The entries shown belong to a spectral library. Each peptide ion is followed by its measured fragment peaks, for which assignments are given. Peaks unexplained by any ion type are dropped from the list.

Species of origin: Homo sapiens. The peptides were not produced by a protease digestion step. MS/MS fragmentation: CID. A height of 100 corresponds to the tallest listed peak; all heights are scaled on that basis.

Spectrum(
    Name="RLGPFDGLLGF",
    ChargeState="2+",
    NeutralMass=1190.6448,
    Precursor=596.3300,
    mz_values=np.array([969.549, 856.465, 513.789, 485.278, 1026.572, 223.107, 504.784, 336.190, 686.361, 428.735, 476.274, 743.382, 571.337, 922.465, 621.325, 865.435, 270.193]),
    intensity_values=np.array([100, 64, 46, 38, 29, 28, 16, 16, 11, 10, 8, 5, 3, 3, 2, 2, 2]),
    label=["b(9)", "b(8)", "b(10)++", "b(9)++", "b(10)", "y(2)", "b(10)-H2O++", "y(3)", "b(6)", "b(8)++", "b(9)-H2O++", "b(7)", "b(5)", "y(9)", "y(6)", "y(8)", "b(2)"]
)
How sure: 99%

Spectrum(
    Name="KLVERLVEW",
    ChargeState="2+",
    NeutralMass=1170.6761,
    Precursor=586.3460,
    mz_values=np.array([1043.587, 930.503, 838.549, 484.298, 831.433, 316.129, 702.392, 967.584, 205.096, 334.138]),
    intensity_values=np.array([100, 90, 87, 86, 47, 39, 19, 19, 18, 13]),
    label=["y(8)", "y(7)", "b(7)", "b(8)++", "y(6)", "y(2)-H2O", "y(5)", "b(8)", "y(1)", "y(2)"]
)
How sure: 99%

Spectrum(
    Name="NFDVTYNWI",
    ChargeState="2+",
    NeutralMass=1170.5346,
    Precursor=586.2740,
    mz_values=np.array([1040.436, 476.213, 740.323, 696.333, 432.223, 854.365, 559.253, 595.286, 318.181, 679.305, 910.435, 262.117, 448.221, 234.123]),
    intensity_values=np.array([100, 96, 95, 94, 81, 25, 22, 21, 21, 20, 18, 17, 13, 12]),
    label=["b(8)", "b(4)", "b(6)", "y(5)", "y(3)", "b(7)", "b(5)-H2O", "y(4)", "y(2)", "y(5)-NH3", "y(7)", "b(2)", "a(4)", "a(2)"]
)
How sure: 99%

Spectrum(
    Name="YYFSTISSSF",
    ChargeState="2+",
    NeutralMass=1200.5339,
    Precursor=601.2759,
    mz_values=np.array([775.365, 427.181, 757.357, 540.266, 409.171, 253.118, 728.348, 662.281, 862.395, 561.241, 474.203, 1036.468]),
    intensity_values=np.array([100, 65, 17, 12, 11, 9, 6, 5, 5, 5, 4, 4]),
    label=["b(6)", "y(4)", "b(6)-H2O", "y(5)", "y(4)-H2O", "y(2)", "y(7)", "b(5)", "b(7)", "b(4)", "b(3)", "b(9)"]
)
How sure: 99%